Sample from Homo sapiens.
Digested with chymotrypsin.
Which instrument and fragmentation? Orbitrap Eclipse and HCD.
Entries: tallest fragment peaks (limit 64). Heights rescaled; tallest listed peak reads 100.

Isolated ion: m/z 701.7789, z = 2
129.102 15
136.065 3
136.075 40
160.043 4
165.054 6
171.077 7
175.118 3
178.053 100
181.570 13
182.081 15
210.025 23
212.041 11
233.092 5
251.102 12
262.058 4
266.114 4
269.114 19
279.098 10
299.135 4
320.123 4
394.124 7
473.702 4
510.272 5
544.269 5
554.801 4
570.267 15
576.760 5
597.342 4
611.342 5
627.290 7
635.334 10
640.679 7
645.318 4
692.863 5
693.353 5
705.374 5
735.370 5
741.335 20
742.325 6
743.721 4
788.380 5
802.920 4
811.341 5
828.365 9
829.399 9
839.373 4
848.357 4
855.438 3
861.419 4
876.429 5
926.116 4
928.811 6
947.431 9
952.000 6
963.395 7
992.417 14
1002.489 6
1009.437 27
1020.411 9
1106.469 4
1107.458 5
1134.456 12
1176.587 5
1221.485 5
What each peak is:
- 182.081: y1
- 269.114: y2
- 1009.437: y9
- 279.098: b2
- 394.124: b3
- 848.357: b7
- 963.395: b8
- 1020.411: b9
- 1134.456: b10
- 1221.485: b11
- 992.417: y9-NH3
- 1106.469: y10-H2O
- 251.102: a2
- 570.267: int PRSND
- 627.290: int PRSNDG
- 136.075: imm. Y
Peptide: YDDPRSNDGNSY
Confidence in the match: 99%
Molecular formula: C57H79N17O25; Theoretical neutral mass: 1401.5433 Da; Matched intensity: 34%; Measured neutral mass: 1401.543 Da; Residues the ladder does not order: Y1-D2, P4-N7